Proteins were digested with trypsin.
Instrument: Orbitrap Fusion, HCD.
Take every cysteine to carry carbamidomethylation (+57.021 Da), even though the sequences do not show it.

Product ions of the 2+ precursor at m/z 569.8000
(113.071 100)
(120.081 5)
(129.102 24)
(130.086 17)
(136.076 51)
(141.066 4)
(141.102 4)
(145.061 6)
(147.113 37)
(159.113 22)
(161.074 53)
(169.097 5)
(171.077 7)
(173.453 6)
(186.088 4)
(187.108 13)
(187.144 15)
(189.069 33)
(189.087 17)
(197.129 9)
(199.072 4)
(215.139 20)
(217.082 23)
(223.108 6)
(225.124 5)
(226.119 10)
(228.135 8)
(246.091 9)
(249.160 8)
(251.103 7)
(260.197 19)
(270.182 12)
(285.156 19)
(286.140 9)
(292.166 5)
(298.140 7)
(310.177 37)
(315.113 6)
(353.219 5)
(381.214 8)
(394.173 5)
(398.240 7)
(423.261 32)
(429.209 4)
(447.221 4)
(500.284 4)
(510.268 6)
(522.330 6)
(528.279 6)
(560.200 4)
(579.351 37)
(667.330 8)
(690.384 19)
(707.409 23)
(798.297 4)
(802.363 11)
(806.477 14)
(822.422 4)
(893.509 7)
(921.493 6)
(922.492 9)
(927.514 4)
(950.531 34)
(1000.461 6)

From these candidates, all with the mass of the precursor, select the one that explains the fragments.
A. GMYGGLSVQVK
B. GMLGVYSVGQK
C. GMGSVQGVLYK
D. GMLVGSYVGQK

C (GMGSVQGVLYK). Totals of matched b and y ions: 3 for A, 3 for B, 11 for C and 3 for D.

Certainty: 99%
Fragment matches: 129.102 [y1-18] | 130.086 [y1-17] | 136.076 [imm(Y)] | 145.061 [internal GS] | 147.113 [y1] | 159.113 [internal SV-28] | 161.074 [a2] | 169.097 [internal SV-18] | 186.088 [internal QG] | 187.108 [internal SV] | 189.069 [b2] | 228.135 [internal VQ] | 246.091 [b3] | 270.182 [internal GVL] | 285.156 [internal VQG] | 292.166 [y2-18] | 310.177 [y2] | 315.113 [b4-18] | 398.240 [internal QGVL] | 423.261 [y3] | 522.330 [y4] | 579.351 [y5] | 690.384 [y6-17] | 707.409 [y6] | 806.477 [y7] | 893.509 [y8] | 950.531 [y9]